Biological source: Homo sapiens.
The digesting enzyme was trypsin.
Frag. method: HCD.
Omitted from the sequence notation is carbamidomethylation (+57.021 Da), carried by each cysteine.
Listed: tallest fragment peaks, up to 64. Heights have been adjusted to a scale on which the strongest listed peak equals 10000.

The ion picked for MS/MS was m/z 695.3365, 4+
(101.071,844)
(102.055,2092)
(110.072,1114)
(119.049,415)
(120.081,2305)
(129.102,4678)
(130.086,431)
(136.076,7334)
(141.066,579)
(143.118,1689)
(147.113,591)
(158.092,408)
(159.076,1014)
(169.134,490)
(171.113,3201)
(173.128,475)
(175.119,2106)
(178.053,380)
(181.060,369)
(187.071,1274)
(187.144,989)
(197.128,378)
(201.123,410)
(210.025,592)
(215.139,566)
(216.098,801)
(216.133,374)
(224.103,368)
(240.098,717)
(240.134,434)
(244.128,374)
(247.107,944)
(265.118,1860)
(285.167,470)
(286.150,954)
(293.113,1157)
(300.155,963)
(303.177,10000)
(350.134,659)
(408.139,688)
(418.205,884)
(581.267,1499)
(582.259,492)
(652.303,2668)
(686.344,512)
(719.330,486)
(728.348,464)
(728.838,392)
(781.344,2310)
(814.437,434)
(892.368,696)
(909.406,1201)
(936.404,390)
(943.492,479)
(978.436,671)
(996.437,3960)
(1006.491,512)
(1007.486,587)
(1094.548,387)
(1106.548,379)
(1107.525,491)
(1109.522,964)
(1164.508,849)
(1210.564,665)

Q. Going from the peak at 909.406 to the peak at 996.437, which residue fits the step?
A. The gap is 87.031, which matches serine (S), residue mass 87.032.

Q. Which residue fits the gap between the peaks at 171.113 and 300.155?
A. The observed gap, 129.042, agrees with the residue mass of glutamate (E), 129.043.

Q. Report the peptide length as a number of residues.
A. The peptide has 23 residues.

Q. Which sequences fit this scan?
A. LGEYEDVSRVEKYTISQEAYDQR
Confidence: firm, 99%
Close rivals: none found

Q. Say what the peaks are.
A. 175.12 -> y1; 303.18 -> y2; 418.21 -> y3; 581.27 -> y4; 652.30 -> y5; 781.34 -> y6; 909.41 -> y7; 996.44 -> y8; 1109.52 -> y9; 1210.56 -> y10; 171.11 -> b2; 300.16 -> b3; 158.09 -> y1-NH3; 285.17 -> y2-H2O; 286.15 -> y2-NH3; 143.12 -> a2; 159.08 -> internal-GE-CO; 173.13 -> internal-IS-CO; 187.07 -> internal-GE; 187.14 -> internal-TI-CO; 197.13 -> internal-TI-H2O; 201.12 -> internal-IS; 215.14 -> internal-TI; 216.10 -> internal-SQ; 247.11 -> internal-YT-H2O; 265.12 -> internal-YT; 293.11 -> internal-EY; 350.13 -> internal-GEY; 408.14 -> internal-YED; 101.07 -> immonium Q; 102.06 -> immonium E; 136.08 -> immonium Y

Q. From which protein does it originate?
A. Tubulin-folding cofactor B (TBCB, Q99426), residues 95 to 117.

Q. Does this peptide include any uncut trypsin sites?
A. 2 missed, following R9 and K12.

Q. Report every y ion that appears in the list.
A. y1, y2, y3, y4, y5, y6, y7, y8, y9 and y10.